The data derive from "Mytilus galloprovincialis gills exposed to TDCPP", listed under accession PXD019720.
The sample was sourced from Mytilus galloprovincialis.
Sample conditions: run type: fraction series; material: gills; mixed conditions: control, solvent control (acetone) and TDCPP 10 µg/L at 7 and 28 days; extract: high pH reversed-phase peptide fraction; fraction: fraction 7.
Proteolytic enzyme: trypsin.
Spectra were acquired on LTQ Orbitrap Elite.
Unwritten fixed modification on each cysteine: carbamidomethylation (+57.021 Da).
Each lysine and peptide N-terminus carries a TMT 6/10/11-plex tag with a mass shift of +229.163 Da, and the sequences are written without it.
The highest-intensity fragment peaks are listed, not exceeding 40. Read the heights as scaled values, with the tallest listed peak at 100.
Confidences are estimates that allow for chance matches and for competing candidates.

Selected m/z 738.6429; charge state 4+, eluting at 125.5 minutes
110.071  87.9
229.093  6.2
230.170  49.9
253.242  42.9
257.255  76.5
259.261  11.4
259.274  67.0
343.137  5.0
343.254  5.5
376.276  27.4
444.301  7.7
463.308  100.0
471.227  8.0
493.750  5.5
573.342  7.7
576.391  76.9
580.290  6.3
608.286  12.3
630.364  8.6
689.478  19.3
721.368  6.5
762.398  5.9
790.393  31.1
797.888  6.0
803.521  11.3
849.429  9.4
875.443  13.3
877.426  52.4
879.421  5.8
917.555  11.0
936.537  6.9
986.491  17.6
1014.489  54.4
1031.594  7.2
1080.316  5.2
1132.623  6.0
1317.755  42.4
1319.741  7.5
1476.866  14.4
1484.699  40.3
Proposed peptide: TLEGCSHPMLEHLSVNNNLISK 0.99
Mods: only the fixed ones
Molecular formula: C121[13C]8H213N33[15N]2O39S2
Calculated monoisotopic mass: 2950.5410 Da
Error: +0.5 ppm
Matched intensity: 67%
Cleavages seen: 14 of 21
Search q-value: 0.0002
Order not fixed by the main ion series: T1-L2, P8-E11, H12-V15
Peak annotations:
ion	m/z
immonium H	110.071
int(NN)	229.093
tag ion	230.170
int(NNN)	343.137
y1+	376.276
b2+	444.301
y2+	463.308
int(PMLE)	471.227
b3+	573.342
y3+	576.391
int(PMLEH)	608.286
b4+	630.364
y4+	689.478
int(PMLEHL)	721.368
a5+	762.398
b5+	790.393
y5+	803.521
a6+	849.429
b6+	877.426
y6+	917.555
a7+	986.491
b7+	1014.489
y7+	1031.594
b11+	1484.699